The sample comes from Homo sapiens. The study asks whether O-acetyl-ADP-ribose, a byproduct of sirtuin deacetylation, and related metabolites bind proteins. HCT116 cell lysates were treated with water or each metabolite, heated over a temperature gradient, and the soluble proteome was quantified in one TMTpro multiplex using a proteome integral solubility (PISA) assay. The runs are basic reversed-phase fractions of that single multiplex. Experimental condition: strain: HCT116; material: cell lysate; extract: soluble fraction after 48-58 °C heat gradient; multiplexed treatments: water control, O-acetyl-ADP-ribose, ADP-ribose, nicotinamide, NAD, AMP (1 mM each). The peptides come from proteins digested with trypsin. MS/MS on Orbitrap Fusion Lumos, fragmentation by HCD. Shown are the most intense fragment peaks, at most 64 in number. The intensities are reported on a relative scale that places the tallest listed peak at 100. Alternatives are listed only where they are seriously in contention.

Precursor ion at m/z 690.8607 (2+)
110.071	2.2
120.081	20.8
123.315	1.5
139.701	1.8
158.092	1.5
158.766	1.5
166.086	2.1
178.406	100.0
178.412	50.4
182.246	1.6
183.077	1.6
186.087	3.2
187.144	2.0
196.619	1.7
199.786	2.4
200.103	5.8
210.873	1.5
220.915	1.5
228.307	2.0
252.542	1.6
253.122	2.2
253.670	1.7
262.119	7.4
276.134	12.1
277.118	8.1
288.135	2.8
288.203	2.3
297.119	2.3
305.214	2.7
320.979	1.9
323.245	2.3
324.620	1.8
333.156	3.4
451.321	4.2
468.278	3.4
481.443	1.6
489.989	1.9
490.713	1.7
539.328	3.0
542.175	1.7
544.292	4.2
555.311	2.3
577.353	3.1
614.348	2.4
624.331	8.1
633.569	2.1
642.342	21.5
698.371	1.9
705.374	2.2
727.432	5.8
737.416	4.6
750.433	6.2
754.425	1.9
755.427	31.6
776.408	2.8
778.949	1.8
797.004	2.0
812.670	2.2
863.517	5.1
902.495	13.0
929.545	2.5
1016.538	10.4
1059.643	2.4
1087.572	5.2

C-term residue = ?
The residue is phenylalanine (F).

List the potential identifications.
1. [TMTpro]-YSSIFNAQF | very high

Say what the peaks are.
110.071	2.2 [n/a]
120.081	20.8 [imm. F]
123.315	1.5 [n/a]
139.701	1.8 [n/a]
158.092	1.5 [n/a]
158.766	1.5 [n/a]
166.086	2.1 [y1]
178.406	100.0 [n/a]
178.412	50.4 [n/a]
182.246	1.6 [n/a]
183.077	1.6 [n/a]
186.087	3.2 [n/a]
187.144	2.0 [n/a]
196.619	1.7 [n/a]
199.786	2.4 [n/a]
200.103	5.8 [n/a]
210.873	1.5 [n/a]
220.915	1.5 [n/a]
228.307	2.0 [n/a]
252.542	1.6 [n/a]
253.122	2.2 [n/a]
253.670	1.7 [n/a]
262.119	7.4 [n/a]
276.134	12.1 [y2-H2O]
277.118	8.1 [y2-NH3]
288.135	2.8 [n/a]
288.203	2.3 [n/a]
297.119	2.3 [n/a]
305.214	2.7 [whole tag]
320.979	1.9 [n/a]
323.245	2.3 [n/a]
324.620	1.8 [n/a]
333.156	3.4 [int. FNA]
451.321	4.2 [n/a]
468.278	3.4 [b1]
481.443	1.6 [n/a]
489.989	1.9 [n/a]
490.713	1.7 [n/a]
539.328	3.0 [n/a]
542.175	1.7 [n/a]
544.292	4.2 [n/a]
555.311	2.3 [b2]
577.353	3.1 [n/a]
614.348	2.4 [a3]
624.331	8.1 [b3-H2O]
633.569	2.1 [n/a]
642.342	21.5 [b3]
698.371	1.9 [n/a]
705.374	2.2 [n/a]
727.432	5.8 [a4]
737.416	4.6 [b4-H2O]
750.433	6.2 [n/a]
754.425	1.9 [n/a]
755.427	31.6 [b4]
776.408	2.8 [n/a]
778.949	1.8 [n/a]
797.004	2.0 [n/a]
812.670	2.2 [n/a]
863.517	5.1 [n/a]
902.495	13.0 [b5]
929.545	2.5 [n/a]
1016.538	10.4 [b6]
1059.643	2.4 [n/a]
1087.572	5.2 [b7]

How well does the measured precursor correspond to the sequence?
Taking 690.8596 as the calculated m/z, the error equals +1.6 ppm.